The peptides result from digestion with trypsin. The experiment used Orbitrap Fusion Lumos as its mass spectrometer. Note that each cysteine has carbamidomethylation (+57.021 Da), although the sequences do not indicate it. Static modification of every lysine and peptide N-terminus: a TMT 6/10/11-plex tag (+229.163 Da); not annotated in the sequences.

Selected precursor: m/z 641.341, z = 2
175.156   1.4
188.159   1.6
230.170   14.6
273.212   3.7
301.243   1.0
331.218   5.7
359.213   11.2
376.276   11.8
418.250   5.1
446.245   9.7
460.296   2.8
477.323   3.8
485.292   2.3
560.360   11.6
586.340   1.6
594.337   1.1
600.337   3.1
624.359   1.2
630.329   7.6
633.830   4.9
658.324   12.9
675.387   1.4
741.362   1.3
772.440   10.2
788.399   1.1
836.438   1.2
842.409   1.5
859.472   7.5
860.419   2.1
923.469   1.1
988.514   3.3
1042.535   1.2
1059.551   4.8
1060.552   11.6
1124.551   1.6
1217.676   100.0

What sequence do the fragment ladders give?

In neutral form, the 2+ precursor at m/z 641.341 has a mass of 1280.667 Da.

The y ladder begins at 19.018 (water plus a proton) and is read from the C-terminus:
y1 376.276: +357.258 = K(+229.16)
y2 477.323: +101.047 = T
y3 624.359: +147.036 = M(+15.99)
y5 836.438: +212.079 = a gap, perhaps D + P
y6 923.469: +87.031 = S
Last y ion to whole peptide (MH+): 358.21 = E with the terminal +229.16

b ions read from the N-terminal end; the starting point is a proton (1.007):
b1 359.213: +358.206 = E with the terminal +229.16
b2 446.245: +87.032 = S
b4 658.324: +212.079 = a gap, perhaps D + P
Beyond the last b ion, up to the whole peptide (MH+, less water): 605.34 = an unresolved gap

What the steps support is ES[212.079 Da]M[Oxidation]TK; they leave the rest open.

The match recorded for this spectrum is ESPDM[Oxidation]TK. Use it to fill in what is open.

212.079 Da is PD, whose residues add up to 212.080.
Calculated mass 1280.669 Da; observed 1280.667 Da.

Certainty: 99%
Fragment ions: [(230.170, "whole tag"), (658.324, "b4"), (376.276, "y1"), (560.360, "y3-64"), (359.213, "b1"), (772.440, "y5-64"), (446.245, "b2"), (630.329, "a4"), (859.472, "y6-64"), (331.218, "a1"), (418.250, "a2"), (477.323, "y2"), (460.296, "y2-17"), (842.409, "b6-64"), (675.387, "y4-64"), (741.362, "b5-64"), (836.438, "y5"), (624.359, "y3"), (923.469, "y6")]